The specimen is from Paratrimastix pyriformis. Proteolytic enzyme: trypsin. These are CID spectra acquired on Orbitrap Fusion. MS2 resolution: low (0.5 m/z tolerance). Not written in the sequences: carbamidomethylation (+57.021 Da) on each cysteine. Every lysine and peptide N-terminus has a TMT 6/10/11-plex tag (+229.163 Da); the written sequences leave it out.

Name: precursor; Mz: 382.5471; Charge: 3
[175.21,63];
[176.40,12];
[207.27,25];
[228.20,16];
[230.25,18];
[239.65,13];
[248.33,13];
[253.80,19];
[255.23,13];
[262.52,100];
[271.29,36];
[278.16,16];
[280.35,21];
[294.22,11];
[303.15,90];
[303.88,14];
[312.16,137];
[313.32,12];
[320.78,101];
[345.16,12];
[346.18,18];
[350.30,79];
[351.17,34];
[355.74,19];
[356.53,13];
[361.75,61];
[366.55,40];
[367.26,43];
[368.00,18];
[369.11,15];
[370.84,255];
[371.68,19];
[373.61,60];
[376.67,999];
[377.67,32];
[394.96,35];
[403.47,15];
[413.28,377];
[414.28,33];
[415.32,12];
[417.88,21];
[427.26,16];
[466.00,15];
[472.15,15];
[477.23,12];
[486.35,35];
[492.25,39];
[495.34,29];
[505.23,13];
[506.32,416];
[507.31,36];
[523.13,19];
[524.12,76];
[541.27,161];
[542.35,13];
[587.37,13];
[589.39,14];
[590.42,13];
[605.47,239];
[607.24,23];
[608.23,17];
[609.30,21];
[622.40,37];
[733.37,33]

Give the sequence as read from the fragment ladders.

The precursor has m/z 382.5471 and charge 3+, which gives a neutral mass of 1144.619 Da.

y series, C-terminal end first, starting from the mass of water plus a proton (19.018):
y1 175.21: +156.19 = R
y2 312.16: +136.95 = H
y3 413.28: +101.12 = T
y4 541.27: +127.99 = Q
How far from the last y ion to MH+? 604.36 = a gap, not read here

Start at 1.007 (a proton) and follow the b series from the N-terminus:
b2 506.32: +505.31 = a gap, perhaps E + F, or E + M(+15.99), or L/I + Y, after taking off the terminal +229.16
b3 605.47: +99.15 = V
b4 733.37: +127.90 = Q
The whole peptide (MH+ - H2O) lies 394.25 above the last b ion, matching a gap, not read here

The steps fix (505.31 Da)VQTHR, where a mass stands for residues that they leave open.

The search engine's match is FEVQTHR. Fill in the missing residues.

Gap 505.31 -> [TMT6plex]-FE (505.274)
The peptide's calculated mass is 1144.619 Da.

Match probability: 0.99
Peak annotations: 175.21 is y1, 207.27 is y3 2+, 262.52 is y4-H2O 2+ or y4-NH3 2+, 271.29 is y4 2+, 303.15 is b3 2+, 312.16 is y2, 320.78 is y5 2+, 367.26 is b4 2+, 376.67 is parent-H2O 3+, 413.28 is y3, 414.28 is y3 13C, 417.88 is b5 2+, 486.35 is b6 2+, 506.32 is b2, 507.31 is b2 13C, 541.27 is y4, 542.35 is y4 13C, 605.47 is b3, 622.40 is y5-H2O, 733.37 is b4